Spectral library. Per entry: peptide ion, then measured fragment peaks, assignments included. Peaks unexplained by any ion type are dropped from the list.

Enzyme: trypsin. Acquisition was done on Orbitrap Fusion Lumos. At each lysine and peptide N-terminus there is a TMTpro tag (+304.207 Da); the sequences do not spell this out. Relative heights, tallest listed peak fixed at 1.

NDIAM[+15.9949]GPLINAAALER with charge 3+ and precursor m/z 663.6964
pic 268.166 / 0.09 = internal GPL
pic 305.214 / 0.23 = intact tag
pic 419.258 / 0.07 = b1
pic 420.240 / 0.26 = y8-H2O^2
pic 488.281 / 0.09 = y4
pic 534.283 / 0.97 = b2
pic 559.319 / 0.25 = y5
pic 619.370 / 0.12 = a3
pic 630.356 / 0.25 = y6
pic 647.368 / 0.58 = b3
pic 718.405 / 0.86 = b4
pic 744.399 / 1.00 = y7
pic 857.479 / 0.48 = y8
pic 865.439 / 0.21 = b5
pic 922.462 / 0.40 = b6
pic 1067.618 / 0.36 = y10
pic 1124.641 / 0.31 = y11
pic 1667.917 / 0.24 = b14-H2O
Confidence: 0.99

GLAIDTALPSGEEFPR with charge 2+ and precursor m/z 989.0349
pic 255.145 / 0.17 = y2-NH3
pic 272.171 / 0.17 = y2
pic 305.215 / 0.19 = intact tag
pic 362.235 / 0.30 = b1
pic 371.154 / 0.07 = internal PSGE
pic 419.240 / 0.24 = y3
pic 447.325 / 0.21 = a2
pic 475.319 / 1.00 = b2
pic 500.198 / 0.08 = internal PSGEE
pic 518.361 / 0.10 = a3
pic 546.357 / 0.55 = b3
pic 548.281 / 0.17 = y4
pic 631.442 / 0.08 = a4
pic 647.266 / 0.10 = internal PSGEEF
pic 659.438 / 0.22 = b4
pic 734.342 / 0.05 = y6
pic 774.467 / 0.44 = b5
pic 875.517 / 0.16 = b6
pic 918.428 / 0.50 = y8
pic 946.553 / 0.29 = b7
pic 1031.511 / 0.12 = y9
pic 1032.515 / 0.13 = y9 iso1
pic 1059.637 / 0.33 = b8
pic 1102.549 / 0.15 = y10
pic 1203.597 / 0.68 = y11
pic 1204.601 / 0.70 = y11 iso1
pic 1318.622 / 0.18 = y12
pic 1431.706 / 0.11 = y13
pic 1432.715 / 0.19 = y13 iso1
pic 1502.747 / 0.11 = y14
Confidence: 0.99

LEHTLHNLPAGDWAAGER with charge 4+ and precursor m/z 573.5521
pic 110.071 / 0.26 = immonium H
pic 159.092 / 0.45 = immonium W
pic 175.119 / 0.22 = y1
pic 226.120 / 0.05 = internal PAG
pic 252.110 / 0.11 = internal HN
pic 305.215 / 0.10 = intact tag
pic 341.146 / 0.20 = internal PAGD
pic 342.704 / 0.11 = b3^2
pic 344.157 / 0.10 = y3-NH3
pic 361.183 / 0.24 = y3
pic 383.883 / 0.29 = b7^3
pic 393.228 / 0.19 = b4^2
pic 432.220 / 0.72 = y4
pic 503.257 / 0.71 = y5
pic 518.298 / 0.32 = b6^2
pic 575.320 / 1.00 = b7^2
pic 631.862 / 0.57 = b8^2
pic 689.336 / 0.34 = y6
pic 715.905 / 0.08 = b10^2
pic 785.453 / 0.11 = b4
pic 801.934 / 0.30 = b12^2
pic 861.377 / 0.22 = y8
pic 880.520 / 0.10 = b5-H2O
pic 898.531 / 0.28 = b5
pic 932.420 / 0.19 = y9
pic 1029.478 / 0.15 = y10
pic 1149.636 / 0.07 = b7
Confidence: 0.99

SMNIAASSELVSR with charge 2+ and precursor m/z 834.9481
pic 175.119 / 0.49 = y1
pic 262.149 / 0.27 = y2
pic 305.214 / 0.42 = intact tag
pic 392.245 / 0.50 = b1
pic 474.302 / 0.79 = y4
pic 523.286 / 0.35 = b2
pic 637.328 / 1.00 = b3
pic 722.418 / 0.36 = a4
pic 750.413 / 0.94 = b4
pic 777.409 / 0.40 = y7
pic 821.452 / 0.60 = b5
pic 825.941 / 0.68 = prec-H2O^2
pic 826.438 / 0.88 = prec-NH3^2
pic 848.442 / 0.65 = y8
pic 892.491 / 0.61 = b6
pic 919.482 / 0.77 = y9
pic 1032.573 / 0.73 = y10
pic 1146.609 / 0.64 = y11
pic 1195.595 / 0.38 = b9
pic 1277.645 / 0.88 = y12
Confidence: 0.99

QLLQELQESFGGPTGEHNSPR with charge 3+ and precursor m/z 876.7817
pic 120.081 / 0.08 = immonium F
pic 230.113 / 0.06 = internal QE-CO
pic 240.098 / 0.07 = internal QE-H2O
pic 242.150 / 0.14 = internal LQ
pic 258.108 / 0.29 = internal QE
pic 272.171 / 0.11 = y2
pic 353.180 / 0.05 = internal LQE-H2O
pic 359.203 / 0.17 = y3
pic 371.192 / 0.13 = internal LQE
pic 433.273 / 0.41 = b1
pic 473.246 / 0.18 = y4
pic 497.738 / 0.20 = y9^2
pic 518.361 / 0.06 = a2
pic 526.249 / 0.19 = y10^2
pic 546.357 / 0.79 = b2
pic 554.759 / 0.18 = y11^2
pic 610.304 / 0.28 = y5
pic 628.292 / 0.10 = y12^2
pic 631.449 / 0.07 = a3
pic 659.441 / 0.86 = b3
pic 671.810 / 0.06 = y13^2
pic 739.347 / 0.06 = y6
pic 787.499 / 0.53 = b4
pic 796.368 / 0.24 = y7
pic 888.547 / 0.06 = a5
pic 897.413 / 0.12 = y8
pic 899.507 / 0.06 = b5-NH3
pic 916.542 / 1.00 = b5
pic 994.469 / 0.37 = y9
pic 1001.632 / 0.05 = a6
pic 1029.625 / 0.44 = b6
pic 1051.490 / 0.33 = y10
pic 1091.492 / 0.05 = y11-NH3
pic 1108.512 / 0.82 = y11
pic 1157.688 / 0.09 = b7
pic 1255.580 / 0.29 = y12
pic 1286.729 / 0.05 = b8
pic 1287.724 / 0.05 = b8 iso1
pic 1342.613 / 0.38 = y13
pic 1453.637 / 0.05 = y14-H2O
pic 1471.654 / 0.27 = y14
pic 1582.683 / 0.06 = y15-NH3
pic 1599.712 / 0.11 = y15
pic 1600.715 / 0.13 = y15 iso1
Confidence: 0.99